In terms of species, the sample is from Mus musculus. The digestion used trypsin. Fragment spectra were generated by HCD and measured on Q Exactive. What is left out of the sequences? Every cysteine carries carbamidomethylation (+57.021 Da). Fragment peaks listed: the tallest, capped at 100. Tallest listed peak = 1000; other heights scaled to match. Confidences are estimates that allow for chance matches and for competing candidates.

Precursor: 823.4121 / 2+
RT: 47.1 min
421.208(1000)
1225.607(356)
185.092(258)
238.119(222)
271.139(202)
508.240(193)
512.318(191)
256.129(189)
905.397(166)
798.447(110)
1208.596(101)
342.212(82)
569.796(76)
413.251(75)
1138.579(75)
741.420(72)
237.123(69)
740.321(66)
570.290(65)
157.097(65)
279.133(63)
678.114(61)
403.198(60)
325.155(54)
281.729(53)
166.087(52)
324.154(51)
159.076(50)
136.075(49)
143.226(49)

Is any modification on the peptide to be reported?
Yes, modified as follows: a diglycine remnant of ubiquitin on K2.

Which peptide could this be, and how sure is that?
VK[+114.0429]GITQGPNESPSAF
Estimated probability: 99%

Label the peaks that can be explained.
157.097 (internal SP-28) | 159.076 (internal SA) | 166.087 (y1) | 185.092 (internal SP) | 237.123 (y2) | 238.119 (internal PSA-18) | 256.129 (internal PSA) | 324.154 (y3) | 342.212 (b2) | 403.198 (y4-18) | 413.251 (internal K[+114.0429]GI) | 421.208 (y4) | 508.240 (y5) | 512.318 (b4) | 569.796 (b10^2+) | 741.420 (b6) | 798.447 (b7) | 905.397 (y9) | 1138.579 (b10) | 1208.596 (b11-17) | 1225.607 (b11)

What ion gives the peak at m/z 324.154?
The peak at m/z 324.154 is y3: the last 3 residues (SAF), charge 1+.

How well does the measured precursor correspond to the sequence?
Calculated m/z: 823.4127; error: -0.7 ppm.

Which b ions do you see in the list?
b2, b4, b6, b7, b10 and b11.

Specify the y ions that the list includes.
y1, y2, y3, y4, y5 and y9.